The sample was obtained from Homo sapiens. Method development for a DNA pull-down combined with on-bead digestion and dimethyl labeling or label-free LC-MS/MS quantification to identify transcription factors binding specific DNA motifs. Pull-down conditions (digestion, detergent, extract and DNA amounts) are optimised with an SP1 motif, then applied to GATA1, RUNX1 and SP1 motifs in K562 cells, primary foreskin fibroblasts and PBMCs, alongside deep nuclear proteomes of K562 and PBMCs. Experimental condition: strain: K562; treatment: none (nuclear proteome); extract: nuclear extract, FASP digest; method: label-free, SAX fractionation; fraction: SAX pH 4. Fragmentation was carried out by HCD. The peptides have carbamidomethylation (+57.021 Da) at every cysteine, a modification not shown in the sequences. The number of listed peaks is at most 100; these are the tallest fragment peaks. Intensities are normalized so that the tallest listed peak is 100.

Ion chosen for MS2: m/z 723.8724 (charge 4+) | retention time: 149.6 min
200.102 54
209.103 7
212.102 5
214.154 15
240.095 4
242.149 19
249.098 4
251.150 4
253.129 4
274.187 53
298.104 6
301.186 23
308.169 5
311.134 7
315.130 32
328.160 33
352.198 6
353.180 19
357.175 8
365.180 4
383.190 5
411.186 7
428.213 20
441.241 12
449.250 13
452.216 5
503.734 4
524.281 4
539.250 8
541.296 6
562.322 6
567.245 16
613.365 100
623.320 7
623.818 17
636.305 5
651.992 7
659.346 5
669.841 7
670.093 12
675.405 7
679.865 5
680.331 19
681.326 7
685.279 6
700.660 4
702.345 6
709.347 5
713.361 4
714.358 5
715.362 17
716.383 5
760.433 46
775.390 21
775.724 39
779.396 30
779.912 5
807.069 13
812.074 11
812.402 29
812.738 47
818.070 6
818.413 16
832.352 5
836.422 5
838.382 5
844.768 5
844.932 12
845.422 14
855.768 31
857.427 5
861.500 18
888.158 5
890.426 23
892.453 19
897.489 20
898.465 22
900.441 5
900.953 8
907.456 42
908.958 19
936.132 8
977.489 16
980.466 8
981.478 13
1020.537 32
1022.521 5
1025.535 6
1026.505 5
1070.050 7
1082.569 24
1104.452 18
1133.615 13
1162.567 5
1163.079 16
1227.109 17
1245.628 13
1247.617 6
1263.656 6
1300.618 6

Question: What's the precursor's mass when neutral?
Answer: 2891.460 Da, the result of (m/z minus 1.00728) times 4.

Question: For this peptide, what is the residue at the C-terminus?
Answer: Arginine, R.

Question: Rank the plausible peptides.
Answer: AQQLQGEALHQMQALYGQHFPIEVR (confidence 99%)

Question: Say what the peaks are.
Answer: b2 = 200.102, y2 = 274.187, b3-NH3 = 311.134, int QGE = 315.130, b3 = 328.160, int LQGE = 428.213, b4 = 441.241, y7^2 = 449.250, y5 = 613.365, y10^2 = 623.320, y16^3 = 651.992, y11^2 = 679.865, y18^3 = 713.361, y6 = 760.433, y20^3 = 775.390, y20^3 iso1 = 775.724, y21^3 = 818.070, y14-NH3^2 = 836.422, y14^2 = 844.932, y22^3 = 855.768, y7 = 897.489, y23^3 = 898.465, y15-NH3^2 = 900.441, y15^2 = 908.958, y16^2 = 977.489, y8 = 1025.535, y9 = 1082.569, y20^2 = 1162.567, y10 = 1245.628

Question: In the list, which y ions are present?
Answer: y2, y5, y6, y7, y8, y9, y10, y11, y14, y15, y16, y18, y20, y21, y22 and y23.

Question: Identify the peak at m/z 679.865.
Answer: The ion at m/z 679.865 is y11^2, corresponding to the last 11 residues (LYGQHFPIEVR), charge 2+.

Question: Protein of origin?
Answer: Signal transducer and activator of transcription 5B (STAT5B, P51692), residues 7 to 31.

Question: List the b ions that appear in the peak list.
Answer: b2, b3 and b4.